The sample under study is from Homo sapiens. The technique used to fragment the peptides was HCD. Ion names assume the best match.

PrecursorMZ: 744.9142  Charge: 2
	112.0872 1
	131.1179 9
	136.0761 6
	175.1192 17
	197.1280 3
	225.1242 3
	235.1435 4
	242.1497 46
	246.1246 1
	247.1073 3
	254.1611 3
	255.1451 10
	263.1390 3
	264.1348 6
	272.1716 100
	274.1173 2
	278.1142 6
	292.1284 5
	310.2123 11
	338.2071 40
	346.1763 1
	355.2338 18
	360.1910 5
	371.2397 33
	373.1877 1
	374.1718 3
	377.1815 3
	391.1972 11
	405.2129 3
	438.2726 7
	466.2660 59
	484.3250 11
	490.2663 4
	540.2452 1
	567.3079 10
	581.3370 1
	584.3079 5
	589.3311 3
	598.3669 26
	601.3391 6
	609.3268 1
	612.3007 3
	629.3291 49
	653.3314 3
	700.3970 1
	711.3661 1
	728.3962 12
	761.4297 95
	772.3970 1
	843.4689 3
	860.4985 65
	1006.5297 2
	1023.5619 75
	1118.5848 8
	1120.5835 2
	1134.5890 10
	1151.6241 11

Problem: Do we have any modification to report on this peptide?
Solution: Yes, this peptide carries cyclisation to pyroglutamate on the N-terminus.

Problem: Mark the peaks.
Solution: 175.12 is y(1); 272.17 is y(2); 371.24 is y(3); 484.33 is y(4); 598.37 is y(5); 761.43 is y(6); 860.50 is y(7); 1023.56 is y(8); 1151.62 is y(9); 225.12 is b(2); 338.21 is b(3); 466.27 is b(4); 629.33 is b(5); 728.40 is b(6); 1118.58 is b(9); 254.16 is y(2)-H2O; 255.15 is y(2)-NH3; 581.34 is y(5)-NH3; 843.47 is y(7)-NH3; 1006.53 is y(8)-NH3; 1134.59 is y(9)-NH3; 612.30 is b(5)-NH3; 711.37 is b(6)-NH3; 197.13 is a(2); 310.21 is a(3); 438.27 is a(4); 235.14 is int. YV-CO; 242.15 is int. LQ; 263.14 is int. YV; 264.13 is int. QY-CO; 278.11 is int. YN; 292.13 is int. QY; 355.23 is int. LLQ; 377.18 is int. VYN; 391.20 is int. QYV; 405.21 is int. LQY; 490.27 is int. VYNL; 540.25 is int. YVYN; 112.09 is immonium R-NH3; 136.08 is immonium Y

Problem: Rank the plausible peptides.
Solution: (pyro)-QLLQYVYNLVPR
P(correct): 99%

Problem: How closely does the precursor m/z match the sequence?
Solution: The calculated m/z comes out at 744.9141, for an error of +0.1 ppm.

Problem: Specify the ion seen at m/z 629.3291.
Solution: m/z 629.3291 represents b(5), namely the first 5 residues (QLLQY), charge 1+.

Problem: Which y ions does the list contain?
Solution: y1, y2, y3, y4, y5, y6, y7, y8 and y9.